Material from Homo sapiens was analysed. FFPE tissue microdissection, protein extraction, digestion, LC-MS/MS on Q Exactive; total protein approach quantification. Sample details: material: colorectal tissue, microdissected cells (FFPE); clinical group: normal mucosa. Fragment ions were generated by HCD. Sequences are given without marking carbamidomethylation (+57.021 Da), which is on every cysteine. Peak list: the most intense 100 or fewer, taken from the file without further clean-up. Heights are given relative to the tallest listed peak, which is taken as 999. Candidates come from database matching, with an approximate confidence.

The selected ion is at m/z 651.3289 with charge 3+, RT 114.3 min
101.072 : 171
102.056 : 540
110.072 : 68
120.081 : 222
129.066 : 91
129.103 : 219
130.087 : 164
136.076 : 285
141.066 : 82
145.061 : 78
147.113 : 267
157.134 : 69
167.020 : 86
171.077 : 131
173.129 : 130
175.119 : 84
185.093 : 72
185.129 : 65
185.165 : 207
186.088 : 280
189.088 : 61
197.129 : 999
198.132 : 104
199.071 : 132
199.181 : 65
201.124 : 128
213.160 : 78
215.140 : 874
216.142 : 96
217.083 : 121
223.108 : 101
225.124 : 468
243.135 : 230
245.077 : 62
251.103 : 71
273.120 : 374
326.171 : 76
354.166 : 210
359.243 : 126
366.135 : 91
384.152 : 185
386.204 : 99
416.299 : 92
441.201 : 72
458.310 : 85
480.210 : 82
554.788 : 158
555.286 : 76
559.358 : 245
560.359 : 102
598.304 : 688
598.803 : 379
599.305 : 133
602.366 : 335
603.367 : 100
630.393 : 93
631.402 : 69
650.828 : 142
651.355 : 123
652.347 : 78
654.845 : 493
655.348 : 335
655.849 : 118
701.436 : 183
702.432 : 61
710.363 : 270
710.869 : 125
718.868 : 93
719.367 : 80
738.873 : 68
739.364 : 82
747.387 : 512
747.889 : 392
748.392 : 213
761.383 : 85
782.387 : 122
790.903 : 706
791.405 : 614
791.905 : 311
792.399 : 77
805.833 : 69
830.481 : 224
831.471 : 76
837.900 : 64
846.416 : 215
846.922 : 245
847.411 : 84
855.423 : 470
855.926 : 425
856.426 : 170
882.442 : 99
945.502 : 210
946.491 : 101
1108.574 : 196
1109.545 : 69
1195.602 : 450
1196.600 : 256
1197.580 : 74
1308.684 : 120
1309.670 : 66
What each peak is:
147.113,y1
416.299,y3
602.366,y5
701.436,y6
830.481,y7
945.502,y8
1108.574,y9
554.788,y9(2+)
1195.602,y10
598.304,y10(2+)
1308.684,y11
654.845,y11(2+)
747.387,y13(2+)
790.903,y14(2+)
855.423,y15(2+)
243.135,b2
129.103,y1-H2O
130.087,y1-NH3
710.363,y12-NH3(2+)
738.873,y13-NH3(2+)
782.387,y14-NH3(2+)
846.416,y15-H2O(2+)
225.124,b2-H2O
354.166,b3-H2O
441.201,b4-H2O
739.364,b7-H2O
102.056,a1
215.140,a2
145.061,SG internal
173.129,IS-CO internal
186.088,GQ internal
189.088,ES-CO internal
199.071,ES-H2O internal
201.124,IS internal
217.083,ES internal
223.108,SY-CO internal
245.077,DE internal
251.103,SY internal
273.120,SGQ internal
386.204,SGQI internal
101.072,Q immonium
136.076,Y immonium
216.142,a2 iso1
555.286,y9(2+) iso1
598.803,y10(2+) iso1
599.305,y10(2+) iso2
603.367,y5 iso1
655.348,y11(2+) iso1
655.849,y11(2+) iso2
710.869,y12-NH3(2+) iso1
747.889,y13(2+) iso1
748.392,y13(2+) iso2
791.405,y14(2+) iso1
791.905,y14(2+) iso2
846.922,y15-H2O(2+) iso1
855.926,y15(2+) iso1
856.426,y15(2+) iso2
1196.600,y10 iso1
Best match: ELESGQISYDEVGERIK (0.99)
Modifications: none; Molecular formula: C83H134N22O32; Intensity explained: 75%; From protein: Desmoplakin (DSP, P15924); Species: Homo sapiens; Precursor neutral mass: 1950.965 Da; Stretches of unproven order: E1-L2, G5-Q6, G13-E14, R15-I16